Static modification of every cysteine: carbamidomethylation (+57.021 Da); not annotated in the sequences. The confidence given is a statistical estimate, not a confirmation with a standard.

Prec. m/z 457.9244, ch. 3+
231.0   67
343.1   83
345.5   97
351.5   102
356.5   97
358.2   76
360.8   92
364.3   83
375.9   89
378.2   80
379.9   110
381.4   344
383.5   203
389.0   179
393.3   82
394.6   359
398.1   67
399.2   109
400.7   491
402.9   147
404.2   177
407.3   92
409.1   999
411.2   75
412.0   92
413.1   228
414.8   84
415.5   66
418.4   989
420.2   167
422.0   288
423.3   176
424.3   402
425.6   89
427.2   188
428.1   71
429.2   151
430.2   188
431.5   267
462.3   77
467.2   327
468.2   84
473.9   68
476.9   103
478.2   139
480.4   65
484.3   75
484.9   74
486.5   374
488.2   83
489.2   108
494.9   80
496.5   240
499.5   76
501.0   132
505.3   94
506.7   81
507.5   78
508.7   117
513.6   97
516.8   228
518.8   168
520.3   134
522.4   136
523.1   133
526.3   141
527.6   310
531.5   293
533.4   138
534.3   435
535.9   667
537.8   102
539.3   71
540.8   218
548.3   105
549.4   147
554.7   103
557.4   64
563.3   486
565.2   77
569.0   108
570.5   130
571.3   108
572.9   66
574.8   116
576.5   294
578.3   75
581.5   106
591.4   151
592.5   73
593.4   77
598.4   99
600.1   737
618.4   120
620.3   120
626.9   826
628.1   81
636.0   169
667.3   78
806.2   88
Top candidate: (+42.01)-MKVFLIRHGQT (prob. 99%)
Elemental formula: C62H102N18O15S
Precursor mass error: +1.5 ppm
Backbone bonds with an ion: 8 of 10
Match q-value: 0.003
Measured neutral mass: 1370.751 Da
Peak annotations: y5 at 598.4, y8^2+ at 486.5, y9^2+ at 535.9, y10^2+ at 600.1, y10^3+ at 400.7, b4 at 548.3, b8^2+ at 534.3, b9^2+ at 563.3, b10^2+ at 626.9, b10^3+ at 418.4

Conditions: The material is from Schizosaccharomyces pombe OY26. Experimental condition: strain: oy26; material: whole cell lysate; extract: in-gel digest with AspN. Proteolysis was carried out with Asp-N. MS2 spectra: CID, acquired on LTQ Orbitrap Elite. Fragment tolerance: 0.5 m/z.